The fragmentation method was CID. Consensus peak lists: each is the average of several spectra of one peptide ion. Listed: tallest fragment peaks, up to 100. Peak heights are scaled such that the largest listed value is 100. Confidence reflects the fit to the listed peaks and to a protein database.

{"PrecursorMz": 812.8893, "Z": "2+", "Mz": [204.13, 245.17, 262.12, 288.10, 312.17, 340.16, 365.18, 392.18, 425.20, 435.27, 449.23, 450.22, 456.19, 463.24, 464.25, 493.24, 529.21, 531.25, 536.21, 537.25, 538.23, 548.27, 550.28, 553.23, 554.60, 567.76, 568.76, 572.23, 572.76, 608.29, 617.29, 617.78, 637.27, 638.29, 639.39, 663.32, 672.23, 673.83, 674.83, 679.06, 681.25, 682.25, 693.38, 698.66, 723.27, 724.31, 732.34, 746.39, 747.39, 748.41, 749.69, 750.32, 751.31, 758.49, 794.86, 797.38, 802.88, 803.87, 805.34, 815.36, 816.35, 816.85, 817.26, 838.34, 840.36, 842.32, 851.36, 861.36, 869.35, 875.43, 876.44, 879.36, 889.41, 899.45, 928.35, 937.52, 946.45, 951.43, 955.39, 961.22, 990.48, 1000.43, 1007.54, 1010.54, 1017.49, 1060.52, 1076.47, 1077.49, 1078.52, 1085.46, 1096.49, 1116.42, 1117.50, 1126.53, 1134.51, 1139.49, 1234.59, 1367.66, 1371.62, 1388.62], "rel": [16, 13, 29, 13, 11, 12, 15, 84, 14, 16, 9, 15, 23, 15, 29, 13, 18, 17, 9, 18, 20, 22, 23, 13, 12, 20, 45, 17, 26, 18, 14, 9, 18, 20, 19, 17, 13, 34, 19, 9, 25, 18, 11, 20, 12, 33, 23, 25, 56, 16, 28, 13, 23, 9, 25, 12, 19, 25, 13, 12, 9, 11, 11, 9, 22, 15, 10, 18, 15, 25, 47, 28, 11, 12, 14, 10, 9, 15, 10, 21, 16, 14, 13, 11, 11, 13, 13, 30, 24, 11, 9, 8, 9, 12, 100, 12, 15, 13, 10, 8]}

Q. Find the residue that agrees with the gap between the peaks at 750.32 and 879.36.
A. The distance between the peaks is 129.04, which fits the residue mass of glutamate (E), 129.04.

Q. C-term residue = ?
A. R, that is, arginine.

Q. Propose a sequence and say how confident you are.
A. YDLVGSDEPVTHHR 99%

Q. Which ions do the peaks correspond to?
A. 312.17 = y2, 392.18 = b3, 449.23 = y3, 548.27 = b5, 550.28 = y4, 567.76 = y10^2, 608.29 = y11-H2O^2, 617.29 = y11^2, 617.78 = y11^2 M+1, 673.83 = y12^2, 746.39 = y6, 750.32 = b7, 803.87 = parent-H2O^2, 851.36 = a8, 861.36 = b8-H2O, 875.43 = y7, 879.36 = b8, 1077.49 = y9, 1117.50 = y10-NH3, 1134.51 = y10

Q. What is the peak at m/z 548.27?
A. Identity of m/z 548.27: b5 - the first 5 residues (YDLVG), charge 1+.

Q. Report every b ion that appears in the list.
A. b3, b5, b7 and b8.

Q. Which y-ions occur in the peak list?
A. y2, y3, y4, y6, y7, y9, y10, y11 and y12.